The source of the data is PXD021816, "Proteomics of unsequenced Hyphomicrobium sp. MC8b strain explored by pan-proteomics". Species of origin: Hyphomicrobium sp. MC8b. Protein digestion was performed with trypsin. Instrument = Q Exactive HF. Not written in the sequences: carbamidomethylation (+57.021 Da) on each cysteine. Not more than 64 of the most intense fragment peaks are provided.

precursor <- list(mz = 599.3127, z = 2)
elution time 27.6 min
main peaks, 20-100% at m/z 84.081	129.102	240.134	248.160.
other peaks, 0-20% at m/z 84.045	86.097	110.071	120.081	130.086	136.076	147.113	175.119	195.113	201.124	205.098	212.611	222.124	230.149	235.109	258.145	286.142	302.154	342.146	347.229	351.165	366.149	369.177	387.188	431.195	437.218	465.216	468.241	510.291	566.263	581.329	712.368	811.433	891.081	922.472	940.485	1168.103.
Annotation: {"y1-H2O": 129.102, "b2-H2O": 240.134, "K-NH3 immonium": 84.081, "y2": 248.160, "Y immonium": 136.076, "y1": 147.113, "y8": 940.485, "y3": 347.229, "y6": 712.368, "y4": 510.291, "b3-H2O": 369.177, "y5": 581.329, "y1-NH3": 130.086, "internal MAY": 366.149, "y7": 811.433, "b3": 387.188, "b4-H2O": 468.241, "a2": 230.149, "internal VMAY": 465.216, "b2": 258.145, "internal AY": 235.109, "E-H2O immonium": 84.045, "internal VT": 201.124, "y8-H2O": 922.472, "internal VMA": 302.154, "internal EVMA": 431.195}
Best match: EKEVMAYVTK (high, 99%)
Modifications: none
Formula: C53H88N12O17S
Precursor mass error: -0.2 ppm
Backbone bonds with an ion: 8 of 9
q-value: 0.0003